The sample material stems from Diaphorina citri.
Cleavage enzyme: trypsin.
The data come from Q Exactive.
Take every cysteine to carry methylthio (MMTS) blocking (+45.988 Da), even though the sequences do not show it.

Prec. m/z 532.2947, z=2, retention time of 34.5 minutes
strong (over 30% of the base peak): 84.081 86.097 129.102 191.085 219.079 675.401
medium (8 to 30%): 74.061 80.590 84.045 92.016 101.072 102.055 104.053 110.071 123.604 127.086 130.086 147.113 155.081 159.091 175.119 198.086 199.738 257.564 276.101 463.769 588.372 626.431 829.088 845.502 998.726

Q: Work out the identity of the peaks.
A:
84.045: imm. Q-NH3
84.081: imm. K-NH3
86.097: imm. L/I
101.072: imm. Q
104.053: imm. M
129.102: y1-H2O
130.086: y1-NH3
147.113: y1
155.081: b2-CH4SO
191.085: a2
219.079: b2
276.101: b3
588.372: y5
675.401: y6
845.502: y8

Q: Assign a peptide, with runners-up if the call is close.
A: M[+15.9949]AGLSIQSLK [0.99]

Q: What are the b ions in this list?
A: b2 and b3.